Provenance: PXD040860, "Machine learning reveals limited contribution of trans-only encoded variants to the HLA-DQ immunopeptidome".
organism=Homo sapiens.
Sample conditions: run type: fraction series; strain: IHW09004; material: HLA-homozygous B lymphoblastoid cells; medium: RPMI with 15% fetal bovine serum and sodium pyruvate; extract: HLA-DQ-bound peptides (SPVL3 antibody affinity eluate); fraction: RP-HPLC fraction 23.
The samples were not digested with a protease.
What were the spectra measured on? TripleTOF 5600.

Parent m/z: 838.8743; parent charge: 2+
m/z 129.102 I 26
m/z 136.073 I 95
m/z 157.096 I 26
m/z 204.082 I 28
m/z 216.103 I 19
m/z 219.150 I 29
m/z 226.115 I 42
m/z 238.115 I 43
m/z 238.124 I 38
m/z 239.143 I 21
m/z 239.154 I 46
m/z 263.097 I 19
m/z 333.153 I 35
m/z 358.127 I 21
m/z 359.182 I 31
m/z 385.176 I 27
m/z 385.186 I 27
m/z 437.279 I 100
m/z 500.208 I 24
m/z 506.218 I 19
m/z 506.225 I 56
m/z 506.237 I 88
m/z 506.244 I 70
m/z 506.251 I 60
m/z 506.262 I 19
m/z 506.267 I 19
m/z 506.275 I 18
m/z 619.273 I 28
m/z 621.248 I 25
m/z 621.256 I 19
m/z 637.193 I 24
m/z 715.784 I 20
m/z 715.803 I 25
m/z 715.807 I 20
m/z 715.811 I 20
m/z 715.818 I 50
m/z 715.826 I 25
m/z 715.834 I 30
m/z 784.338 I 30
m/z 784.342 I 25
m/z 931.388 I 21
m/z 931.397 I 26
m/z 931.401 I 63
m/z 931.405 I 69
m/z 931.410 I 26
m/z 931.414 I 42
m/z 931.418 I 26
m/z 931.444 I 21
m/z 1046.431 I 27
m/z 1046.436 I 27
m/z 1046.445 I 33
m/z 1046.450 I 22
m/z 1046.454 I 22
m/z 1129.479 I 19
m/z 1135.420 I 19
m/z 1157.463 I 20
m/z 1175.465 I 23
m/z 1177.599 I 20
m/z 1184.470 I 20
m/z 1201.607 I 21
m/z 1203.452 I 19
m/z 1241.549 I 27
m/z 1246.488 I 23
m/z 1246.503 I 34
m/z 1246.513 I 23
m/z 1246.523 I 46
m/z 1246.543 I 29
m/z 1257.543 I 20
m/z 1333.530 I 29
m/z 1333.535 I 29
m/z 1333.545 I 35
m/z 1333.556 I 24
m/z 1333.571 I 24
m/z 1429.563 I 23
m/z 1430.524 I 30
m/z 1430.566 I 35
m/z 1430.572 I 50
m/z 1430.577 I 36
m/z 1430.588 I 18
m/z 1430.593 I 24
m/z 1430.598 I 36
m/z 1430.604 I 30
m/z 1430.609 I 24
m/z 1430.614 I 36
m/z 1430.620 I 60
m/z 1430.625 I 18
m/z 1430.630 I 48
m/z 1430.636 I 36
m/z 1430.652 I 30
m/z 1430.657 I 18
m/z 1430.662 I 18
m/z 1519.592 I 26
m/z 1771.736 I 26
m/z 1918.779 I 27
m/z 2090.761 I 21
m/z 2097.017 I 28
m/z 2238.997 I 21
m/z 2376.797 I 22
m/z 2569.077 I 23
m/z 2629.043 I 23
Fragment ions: {"506.237": "y4", "784.338": "y6 +YD", "931.397": "y7 +F", "1046.431": "y8 +D", "1175.465": "y9 +E", "1246.503": "y10 +A", "1333.535": "y11 +S", "1430.588": "y12 +P", "715.803": "y12++", "1430.604": "b12", "715.807": "b12++", "1157.463": "y9-H2O", "219.150": "a2", "136.073": "Imm-Y"}
Top hit: FVPSAEDFYDCRVE
Probability: 0.99
Formula: C75H105N17O25S; Monoisotopic mass: 1675.7188 Da; Mass error: +9.1 ppm; Intensity explained: 16%; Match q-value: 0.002; From protein: HLA class II histocompatibility antigen, DP alpha 1 chain (HLA-DPA1, P20036); Protein's organism: Homo sapiens; Observed mass: 1675.734 Da